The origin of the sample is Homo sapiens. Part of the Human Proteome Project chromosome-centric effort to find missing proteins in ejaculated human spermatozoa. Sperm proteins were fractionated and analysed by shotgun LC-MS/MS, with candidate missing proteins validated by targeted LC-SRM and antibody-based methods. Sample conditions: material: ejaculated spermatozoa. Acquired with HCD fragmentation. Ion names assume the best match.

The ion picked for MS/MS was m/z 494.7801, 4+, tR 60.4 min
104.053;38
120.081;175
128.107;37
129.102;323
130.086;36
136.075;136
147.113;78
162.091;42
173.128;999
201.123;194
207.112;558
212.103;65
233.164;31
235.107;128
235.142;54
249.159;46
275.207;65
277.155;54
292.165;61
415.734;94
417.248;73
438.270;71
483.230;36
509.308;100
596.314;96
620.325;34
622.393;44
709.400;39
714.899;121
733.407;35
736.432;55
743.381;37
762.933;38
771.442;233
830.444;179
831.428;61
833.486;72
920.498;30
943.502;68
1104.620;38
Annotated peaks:
* 120.081 = imm. F
* 129.102 = y1-H2O+
* 130.086 = y1-NH3+
* 136.075 = imm. Y
* 147.113 = y1+
* 173.128 = a2+
* 201.123 = b2+
* 207.112 = int(SF-CO)
* 212.103 = int(PN)
* 235.107 = int(SF)
* 275.207 = y2+
* 292.165 = int(YK)
* 417.248 = y7++
* 438.270 = y3+
* 483.230 = int(NRPD)
* 509.308 = y4+
* 622.393 = y5+
* 714.899 = y12++
* 736.432 = y6+
* 762.933 = y13-NH3++
* 771.442 = y13++
* 833.486 = y7+
Candidate peptides: {"SLSFLNRPDLPNLAYKK": "99%"}
Elemental formula: C91H146N24O25; Precursor error: +1.1 ppm; Explained intensity: 78%; Cleavages seen: 10 of 16; Protein: Palmitoyl-protein thioesterase ABHD10, mitochondrial (ABHD10, Q9NUJ1); Organism: Homo sapiens; Neutral mass: 1975.091 Da